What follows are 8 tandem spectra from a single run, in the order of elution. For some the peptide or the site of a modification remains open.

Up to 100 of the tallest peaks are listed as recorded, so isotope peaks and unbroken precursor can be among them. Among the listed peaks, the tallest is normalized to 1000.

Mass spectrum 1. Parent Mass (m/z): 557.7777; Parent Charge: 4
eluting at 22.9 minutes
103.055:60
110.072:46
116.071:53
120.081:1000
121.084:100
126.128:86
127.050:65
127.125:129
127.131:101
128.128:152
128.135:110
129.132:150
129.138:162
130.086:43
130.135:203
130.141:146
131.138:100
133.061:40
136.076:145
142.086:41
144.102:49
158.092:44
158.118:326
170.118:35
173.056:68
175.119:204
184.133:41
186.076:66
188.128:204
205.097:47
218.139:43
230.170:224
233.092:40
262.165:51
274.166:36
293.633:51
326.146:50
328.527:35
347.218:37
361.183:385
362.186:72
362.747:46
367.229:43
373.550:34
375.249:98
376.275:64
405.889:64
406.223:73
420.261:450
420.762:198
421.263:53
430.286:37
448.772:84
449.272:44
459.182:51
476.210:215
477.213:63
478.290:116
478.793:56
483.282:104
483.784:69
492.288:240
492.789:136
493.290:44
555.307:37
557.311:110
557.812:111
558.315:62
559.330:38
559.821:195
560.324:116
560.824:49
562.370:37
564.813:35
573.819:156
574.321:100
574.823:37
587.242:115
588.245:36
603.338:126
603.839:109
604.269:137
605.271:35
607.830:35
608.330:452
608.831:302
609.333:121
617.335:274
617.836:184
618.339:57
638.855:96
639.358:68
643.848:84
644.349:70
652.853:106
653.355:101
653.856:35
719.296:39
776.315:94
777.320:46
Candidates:
  [TMT6plex]-HK[TMT6plex]DGSYSAFGDQN[Deamidated]GER at M+1 [90%]
Fragment matches: 110.072 is H immonium | 120.081 is F immonium | 121.084 is F immonium isotope | 126.128 is reporter ion | 127.125 is reporter ion | 127.131 is reporter ion | 128.128 is reporter ion | 128.135 is reporter ion | 129.132 is reporter ion | 129.138 is reporter ion | 130.135 is reporter ion | 130.141 is reporter ion | 131.138 is reporter ion | 136.076 is Y immonium | 158.092 is y_1-NH3 | 173.056 is internal DG | 175.119 is y_1 | 205.097 is internal FG | 230.170 is whole tag | 293.633 is y_5-H2O++ | 328.527 is b_5+++ | 361.183 is y_3 | 362.186 is y_3 isotope | 362.747 is b_2++ | 367.229 is b_1 | 420.261 is b_3++ | 420.762 is b_3++ isotope | 421.263 is b_3++ 2nd isotope | 448.772 is b_4++ | 449.272 is b_4++ isotope | 459.182 is y_4-NH3 | 476.210 is y_4 | 477.213 is y_4 isotope | 483.282 is b_5-H2O++ | 483.784 is b_5-H2O++ isotope | 492.288 is b_5++ | 492.789 is b_5++ isotope | 493.290 is b_5++ 2nd isotope | 564.813 is b_6-H2O++ | 573.819 is b_6++ | 574.321 is b_6++ isotope | 574.823 is b_6++ 2nd isotope | 587.242 is y_5-NH3 | 588.245 is y_5-NH3 isotope | 604.269 is y_5 | 605.271 is y_5 isotope | 608.330 is b_7-H2O++ | 608.831 is b_7-H2O++ isotope | 609.333 is b_7-H2O++ 2nd isotope | 617.335 is b_7++ | 617.836 is b_7++ isotope | 618.339 is b_7++ 2nd isotope | 643.848 is b_8-H2O++ | 644.349 is b_8-H2O++ isotope | 652.853 is b_8++ | 653.355 is b_8++ isotope | 653.856 is b_8++ 2nd isotope | 719.296 is y_6 | 776.315 is y_7 | 777.320 is y_7 isotope

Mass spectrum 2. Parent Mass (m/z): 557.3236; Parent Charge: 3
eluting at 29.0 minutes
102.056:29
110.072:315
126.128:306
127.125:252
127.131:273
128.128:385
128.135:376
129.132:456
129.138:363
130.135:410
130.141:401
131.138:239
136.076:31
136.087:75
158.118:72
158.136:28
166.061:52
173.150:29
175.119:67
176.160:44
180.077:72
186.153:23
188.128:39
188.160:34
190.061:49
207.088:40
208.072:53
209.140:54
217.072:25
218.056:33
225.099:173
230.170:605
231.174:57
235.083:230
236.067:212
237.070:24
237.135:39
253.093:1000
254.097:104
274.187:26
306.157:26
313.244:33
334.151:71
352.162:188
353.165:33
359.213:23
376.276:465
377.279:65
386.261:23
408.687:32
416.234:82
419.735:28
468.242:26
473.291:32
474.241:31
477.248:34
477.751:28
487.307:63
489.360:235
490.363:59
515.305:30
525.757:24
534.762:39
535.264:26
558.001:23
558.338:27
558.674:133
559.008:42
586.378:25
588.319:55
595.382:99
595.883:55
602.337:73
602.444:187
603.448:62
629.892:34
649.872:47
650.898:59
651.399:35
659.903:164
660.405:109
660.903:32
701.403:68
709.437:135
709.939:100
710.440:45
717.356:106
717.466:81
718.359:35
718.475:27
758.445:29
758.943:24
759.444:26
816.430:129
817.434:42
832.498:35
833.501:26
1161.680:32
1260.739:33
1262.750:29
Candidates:
  DHVEK[TMT6plex]DDIIK[TMT6plex] [99%]
Fragment matches: 102.056 is E immonium | 110.072 is H immonium | 126.128 is reporter ion | 127.125 is reporter ion | 127.131 is reporter ion | 128.128 is reporter ion | 128.135 is reporter ion | 129.132 is reporter ion | 129.138 is reporter ion | 130.135 is reporter ion | 130.141 is reporter ion | 131.138 is reporter ion | 209.140 is internal HV-CO | 225.099 is a_2 | 230.170 is whole tag | 231.174 is whole tag isotope | 235.083 is b_2-H2O | 237.135 is internal HV | 253.093 is b_2 | 254.097 is b_2 isotope | 334.151 is b_3-H2O | 352.162 is b_3 | 353.165 is b_3 isotope | 376.276 is y_1 | 377.279 is y_1 isotope | 419.735 is b_5++ | 468.242 is b_6-H2O++ | 473.291 is y_8+++ | 477.248 is b_6++ | 477.751 is b_6++ isotope | 487.307 is internal EK[TMT6plex] | 489.360 is y_2 | 490.363 is y_2 isotope | 525.757 is b_7-H2O++ | 534.762 is b_7++ | 535.264 is b_7++ isotope | 586.378 is y_6-H2O++ | 588.319 is internal K[TMT6plex]DD | 595.382 is y_6++ | 595.883 is y_6++ isotope | 602.337 is internal EK[TMT6plex]D | 602.444 is y_3 | 603.448 is y_3 isotope | 650.898 is y_7-H2O++ | 651.399 is y_7-H2O++ isotope | 659.903 is y_7++ | 660.405 is y_7++ isotope | 660.903 is y_7++ 2nd isotope | 701.403 is internal VEK[TMT6plex]D | 709.437 is y_8++ | 709.939 is y_8++ isotope | 710.440 is y_8++ 2nd isotope | 717.466 is y_4 | 718.475 is y_4 isotope | 832.498 is y_5 | 833.501 is y_5 isotope

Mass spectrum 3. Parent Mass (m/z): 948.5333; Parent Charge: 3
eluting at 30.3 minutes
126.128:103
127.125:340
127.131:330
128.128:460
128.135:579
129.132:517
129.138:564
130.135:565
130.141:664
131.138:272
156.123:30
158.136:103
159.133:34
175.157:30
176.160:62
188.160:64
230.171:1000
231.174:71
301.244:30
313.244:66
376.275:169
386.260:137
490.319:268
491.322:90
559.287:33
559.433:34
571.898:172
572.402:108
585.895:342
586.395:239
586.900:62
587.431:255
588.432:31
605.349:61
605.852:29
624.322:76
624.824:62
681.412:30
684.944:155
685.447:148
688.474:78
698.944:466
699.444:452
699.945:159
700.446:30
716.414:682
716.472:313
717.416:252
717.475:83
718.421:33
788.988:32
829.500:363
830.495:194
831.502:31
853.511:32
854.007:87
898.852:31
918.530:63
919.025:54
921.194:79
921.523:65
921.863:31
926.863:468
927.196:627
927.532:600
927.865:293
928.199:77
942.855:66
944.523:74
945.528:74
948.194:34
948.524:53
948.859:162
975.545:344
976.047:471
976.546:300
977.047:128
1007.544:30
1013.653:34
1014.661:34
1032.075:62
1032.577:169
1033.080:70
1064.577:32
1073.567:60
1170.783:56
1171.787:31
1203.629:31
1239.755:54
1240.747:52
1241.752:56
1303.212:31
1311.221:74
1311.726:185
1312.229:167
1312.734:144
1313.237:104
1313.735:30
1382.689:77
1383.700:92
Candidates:
  [TMT6plex]-K[TMT6plex]EPK[TMT6plex]PEPM[Oxidation]EEDLPENK[TMT6plex] at M+1 [90%]
  [TMT6plex]-K[TMT6plex]EPK[TMT6plex]PEP[Oxidation]MEEDLPENK[TMT6plex] at M+1 [10%]
Too few site-determining ions to place the modification firmly.
Fragment matches (first sequence): 126.128 is reporter ion | 127.125 is reporter ion | 127.131 is reporter ion | 128.128 is reporter ion | 128.135 is reporter ion | 129.132 is reporter ion | 129.138 is reporter ion | 130.135 is reporter ion | 130.141 is reporter ion | 131.138 is reporter ion | 230.171 is whole tag | 231.174 is whole tag isotope | 376.275 is y_1 | 490.319 is y_2 | 491.322 is y_2 isotope | 559.433 is a_1 | 585.895 is b_4++ | 586.395 is b_4++ isotope | 586.900 is b_4++ 2nd isotope | 587.431 is b_1 | 588.432 is b_1 isotope | 681.412 is internal EPK[TMT6plex]P | 688.474 is a_2 | 698.944 is b_6++ | 699.444 is b_6++ isotope | 699.945 is b_6++ 2nd isotope | 700.446 is b_6++ 3rd isotope | 716.414 is y_4 | 716.472 is b_2 | 717.416 is y_4 isotope | 717.475 is b_2 isotope | 718.421 is y_4 2nd isotope | 829.500 is y_5 | 926.863 is precursor-CH4SO+++ | 927.196 is precursor-CH4SO+++ isotope | 927.532 is precursor-CH4SO+++ 2nd isotope | 927.865 is precursor-CH4SO+++ 3rd isotope | 944.523 is y_6 | 945.528 is y_6 isotope | 948.194 is precursor+++ | 948.524 is precursor+++ isotope | 948.859 is precursor+++ 2nd isotope | 1007.544 is b_11++ | 1073.567 is y_7 | 1170.783 is b_4 | 1171.787 is b_4 isotope

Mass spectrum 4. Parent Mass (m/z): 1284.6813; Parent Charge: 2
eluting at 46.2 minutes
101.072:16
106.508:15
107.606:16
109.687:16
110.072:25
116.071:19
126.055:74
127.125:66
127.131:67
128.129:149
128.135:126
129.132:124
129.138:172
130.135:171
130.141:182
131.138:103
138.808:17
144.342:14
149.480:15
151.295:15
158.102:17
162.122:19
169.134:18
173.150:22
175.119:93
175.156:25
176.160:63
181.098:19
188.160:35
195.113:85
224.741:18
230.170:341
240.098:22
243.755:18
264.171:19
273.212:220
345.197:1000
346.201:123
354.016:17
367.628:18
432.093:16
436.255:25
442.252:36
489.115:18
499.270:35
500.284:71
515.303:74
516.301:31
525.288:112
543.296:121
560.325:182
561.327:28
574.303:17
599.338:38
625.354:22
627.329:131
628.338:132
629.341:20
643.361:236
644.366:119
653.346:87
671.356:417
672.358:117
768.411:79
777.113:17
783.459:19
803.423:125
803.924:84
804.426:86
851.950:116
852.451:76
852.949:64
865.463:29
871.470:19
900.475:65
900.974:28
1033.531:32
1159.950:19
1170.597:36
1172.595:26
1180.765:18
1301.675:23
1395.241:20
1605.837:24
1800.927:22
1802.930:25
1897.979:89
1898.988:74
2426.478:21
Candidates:
  [TMT6plex]-DPTQPPPPPLQHYLEQPVER at M+1 [99%]
Fragment matches: 101.072 is Q immonium | 110.072 is H immonium | 127.125 is reporter ion | 127.131 is reporter ion | 128.129 is reporter ion | 128.135 is reporter ion | 129.132 is reporter ion | 129.138 is reporter ion | 130.135 is reporter ion | 130.141 is reporter ion | 131.138 is reporter ion | 175.119 is y_1 | 195.113 is internal PP | 230.170 is whole tag | 345.197 is b_1 | 346.201 is b_1 isotope | 436.255 is internal PPLQ | 442.252 is b_2 | 500.284 is y_4 | 515.303 is a_3 | 525.288 is b_3-H2O | 543.296 is b_3 | 628.338 is y_5 | 629.341 is y_5 isotope | 643.361 is a_4 | 644.366 is a_4 isotope | 653.346 is b_4-H2O | 671.356 is b_4 | 672.358 is b_4 isotope | 768.411 is b_5 | 803.423 is y_13++ | 803.924 is y_13++ isotope | 804.426 is y_13++ 2nd isotope | 851.950 is y_14++ | 852.451 is y_14++ isotope | 852.949 is y_14++ 2nd isotope | 865.463 is b_6 | 900.475 is y_15++ | 900.974 is y_15++ isotope | 1033.531 is y_8 | 1170.597 is y_9 | 1605.837 is y_13

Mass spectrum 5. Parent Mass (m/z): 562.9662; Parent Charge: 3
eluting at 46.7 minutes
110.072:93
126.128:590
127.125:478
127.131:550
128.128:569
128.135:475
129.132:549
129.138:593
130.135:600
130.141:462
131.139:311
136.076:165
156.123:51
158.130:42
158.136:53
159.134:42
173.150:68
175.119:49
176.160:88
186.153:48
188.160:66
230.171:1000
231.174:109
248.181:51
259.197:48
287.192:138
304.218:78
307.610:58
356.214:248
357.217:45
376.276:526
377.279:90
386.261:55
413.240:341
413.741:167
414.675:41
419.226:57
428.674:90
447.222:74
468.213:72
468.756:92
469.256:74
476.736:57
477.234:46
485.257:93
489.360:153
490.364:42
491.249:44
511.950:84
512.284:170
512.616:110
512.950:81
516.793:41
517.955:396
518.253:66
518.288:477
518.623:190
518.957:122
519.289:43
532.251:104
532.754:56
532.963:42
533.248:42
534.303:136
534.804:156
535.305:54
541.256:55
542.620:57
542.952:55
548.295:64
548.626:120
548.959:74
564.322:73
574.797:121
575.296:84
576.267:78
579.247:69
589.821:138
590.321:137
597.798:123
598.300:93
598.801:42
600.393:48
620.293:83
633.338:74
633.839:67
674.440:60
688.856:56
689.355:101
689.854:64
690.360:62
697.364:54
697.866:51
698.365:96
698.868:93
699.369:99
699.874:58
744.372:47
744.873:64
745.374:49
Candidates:
  [TMT6plex]-TC[Carbamidomethyl]EIEIGQLK[TMT6plex] + a calcium ion in place of two protons (+37.947 Da) (site open) [90%]
Fragment matches: 126.128 is reporter ion | 127.125 is reporter ion | 127.131 is reporter ion | 128.128 is reporter ion | 128.135 is reporter ion | 129.132 is reporter ion | 129.138 is reporter ion | 130.135 is reporter ion | 130.141 is reporter ion | 131.139 is reporter ion | 230.171 is whole tag | 231.174 is whole tag isotope | 376.276 is y_1 | 377.279 is y_1 isotope | 468.756 is y_6-H2O++ | 469.256 is y_6-H2O++ isotope | 489.360 is y_2 | 490.364 is y_2 isotope | 491.249 is b_2 | 534.303 is y_7++ | 534.804 is y_7++ isotope | 535.305 is y_7++ 2nd isotope | 589.821 is y_8-H2O++ | 590.321 is y_8-H2O++ isotope | 600.393 is y_3-NH3 | 620.293 is b_3 | 674.440 is y_4

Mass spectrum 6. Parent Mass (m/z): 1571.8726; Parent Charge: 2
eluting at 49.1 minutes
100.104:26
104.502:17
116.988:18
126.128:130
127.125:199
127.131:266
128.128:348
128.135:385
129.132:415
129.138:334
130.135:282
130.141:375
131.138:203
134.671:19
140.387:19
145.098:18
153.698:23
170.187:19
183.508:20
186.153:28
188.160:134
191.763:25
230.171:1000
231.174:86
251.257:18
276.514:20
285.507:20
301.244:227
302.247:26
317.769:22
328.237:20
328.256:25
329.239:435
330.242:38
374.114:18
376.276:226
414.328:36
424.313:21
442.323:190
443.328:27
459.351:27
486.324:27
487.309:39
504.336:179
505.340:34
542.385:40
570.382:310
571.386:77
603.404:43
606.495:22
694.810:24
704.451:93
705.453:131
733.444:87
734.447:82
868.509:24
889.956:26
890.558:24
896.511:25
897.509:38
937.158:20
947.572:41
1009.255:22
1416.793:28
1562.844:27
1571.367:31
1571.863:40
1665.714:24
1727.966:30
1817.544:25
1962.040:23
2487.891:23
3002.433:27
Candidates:
  [TMT6plex]-VLQYYQESEK[TMT6plex]PEELGSVTVQK[TMT6plex] at M+1 [99%]
Fragment matches: 126.128 is reporter ion | 127.125 is reporter ion | 127.131 is reporter ion | 128.128 is reporter ion | 128.135 is reporter ion | 129.132 is reporter ion | 129.138 is reporter ion | 130.135 is reporter ion | 130.141 is reporter ion | 131.138 is reporter ion | 230.171 is whole tag | 231.174 is whole tag isotope | 301.244 is a_1 | 302.247 is a_1 isotope | 329.239 is b_1 | 330.242 is b_1 isotope | 376.276 is y_1 | 414.328 is a_2 | 424.313 is b_2-H2O | 442.323 is b_2 | 443.328 is b_2 isotope | 486.324 is y_2-H2O | 487.309 is y_2-NH3 | 504.336 is y_2 | 505.340 is y_2 isotope | 542.385 is a_3 | 570.382 is b_3 | 571.386 is b_3 isotope | 603.404 is y_3 | 704.451 is y_4 | 705.453 is a_4 | 733.444 is b_4 | 734.447 is b_4 isotope | 868.509 is a_5 | 890.558 is y_6 | 896.511 is b_5 | 897.509 is b_5 isotope | 947.572 is y_7 | 1562.844 is precursor-NH3++ | 1571.367 is precursor++ | 1571.863 is precursor++ isotope

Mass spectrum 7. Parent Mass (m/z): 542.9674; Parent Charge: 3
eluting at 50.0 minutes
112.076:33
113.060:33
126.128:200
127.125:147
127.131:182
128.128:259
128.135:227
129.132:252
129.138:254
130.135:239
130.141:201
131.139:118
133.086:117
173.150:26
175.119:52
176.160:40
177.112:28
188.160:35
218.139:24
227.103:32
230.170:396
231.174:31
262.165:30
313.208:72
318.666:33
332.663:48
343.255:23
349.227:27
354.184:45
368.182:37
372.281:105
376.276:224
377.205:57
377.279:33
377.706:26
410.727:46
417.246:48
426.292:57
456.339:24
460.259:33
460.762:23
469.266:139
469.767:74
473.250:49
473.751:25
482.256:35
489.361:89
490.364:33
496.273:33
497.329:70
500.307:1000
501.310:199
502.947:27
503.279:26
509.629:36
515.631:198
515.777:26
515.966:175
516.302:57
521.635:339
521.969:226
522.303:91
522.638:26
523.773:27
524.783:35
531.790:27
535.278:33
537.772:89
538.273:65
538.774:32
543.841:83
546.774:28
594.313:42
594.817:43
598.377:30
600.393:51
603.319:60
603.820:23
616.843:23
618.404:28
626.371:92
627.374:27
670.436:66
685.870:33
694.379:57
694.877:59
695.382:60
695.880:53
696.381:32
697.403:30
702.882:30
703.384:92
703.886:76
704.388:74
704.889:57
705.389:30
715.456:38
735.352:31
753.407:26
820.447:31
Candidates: not identified

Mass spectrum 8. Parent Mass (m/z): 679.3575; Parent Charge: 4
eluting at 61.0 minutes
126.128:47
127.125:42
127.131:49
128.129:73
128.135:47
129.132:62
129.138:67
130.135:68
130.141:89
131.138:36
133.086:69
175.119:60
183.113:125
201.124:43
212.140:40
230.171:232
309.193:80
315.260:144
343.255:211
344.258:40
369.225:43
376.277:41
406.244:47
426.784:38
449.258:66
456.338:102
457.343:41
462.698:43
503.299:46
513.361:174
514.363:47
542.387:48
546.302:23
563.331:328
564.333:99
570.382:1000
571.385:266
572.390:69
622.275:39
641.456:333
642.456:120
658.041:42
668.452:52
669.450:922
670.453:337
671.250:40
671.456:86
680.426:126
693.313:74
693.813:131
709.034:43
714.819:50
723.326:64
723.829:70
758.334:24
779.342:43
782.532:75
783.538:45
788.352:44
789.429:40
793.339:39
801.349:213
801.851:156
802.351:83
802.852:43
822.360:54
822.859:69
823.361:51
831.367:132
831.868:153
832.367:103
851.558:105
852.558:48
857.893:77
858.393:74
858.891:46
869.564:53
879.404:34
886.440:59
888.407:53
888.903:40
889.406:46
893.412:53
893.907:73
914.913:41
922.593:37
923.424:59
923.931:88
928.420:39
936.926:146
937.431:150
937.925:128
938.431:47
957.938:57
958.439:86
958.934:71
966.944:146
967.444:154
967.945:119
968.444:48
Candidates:
  [TMT6plex]-ILGGVISAISEAAAQYNPEPPPPR with a calcium ion in place of two protons (+37.947 Da) (unlocalised) [90%]
Fragment matches: 126.128 is reporter ion | 127.125 is reporter ion | 127.131 is reporter ion | 128.129 is reporter ion | 128.135 is reporter ion | 129.132 is reporter ion | 129.138 is reporter ion | 130.135 is reporter ion | 130.141 is reporter ion | 131.138 is reporter ion | 175.119 is y_1 | 183.113 is internal IS-H2O | 201.124 is internal IS | 230.171 is whole tag | 315.260 is a_1 | 343.255 is b_1 | 344.258 is b_1 isotope | 369.225 is y_3 | 456.338 is b_2 | 457.343 is b_2 isotope | 462.698 is y_8-NH3++ | 513.361 is b_3 | 514.363 is b_3 isotope | 542.387 is a_4 | 546.302 is y_5-NH3 | 563.331 is y_5 | 564.333 is y_5 isotope | 570.382 is b_4 | 571.385 is b_4 isotope | 572.390 is b_4 2nd isotope | 641.456 is a_5 | 642.456 is a_5 isotope | 669.450 is b_5 | 670.453 is b_5 isotope | 671.456 is b_5 2nd isotope | 714.819 is y_13-NH3++ | 723.326 is y_13++ | 723.829 is y_13++ isotope | 779.342 is y_14-NH3++ | 782.532 is b_6 | 783.538 is b_6 isotope | 822.360 is y_15-H2O++ | 822.859 is y_15-NH3++ | 823.361 is y_15-NH3++ isotope | 831.367 is y_15++ | 831.868 is y_15++ isotope | 832.367 is y_15++ 2nd isotope | 851.558 is b_7-H2O | 852.558 is b_7-H2O isotope | 869.564 is b_7 | 914.913 is y_17-NH3++ | 922.593 is b_8-H2O | 923.424 is y_17++ | 923.931 is y_17++ isotope | 957.938 is y_18-H2O++ | 958.439 is y_18-H2O++ isotope | 958.934 is y_18-H2O++ 2nd isotope | 966.944 is y_18++ | 967.444 is y_18++ isotope | 967.945 is y_18++ 2nd isotope | 968.444 is y_18++ 3rd isotope

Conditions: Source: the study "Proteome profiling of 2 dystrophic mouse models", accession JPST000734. Sample source (organism): Mus musculus. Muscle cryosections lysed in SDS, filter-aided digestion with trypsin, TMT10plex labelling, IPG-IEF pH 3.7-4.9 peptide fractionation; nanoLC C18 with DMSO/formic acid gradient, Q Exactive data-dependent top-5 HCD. Enzyme: trypsin. Mass spectrometer: Q Exactive. Fragmentation method: HCD.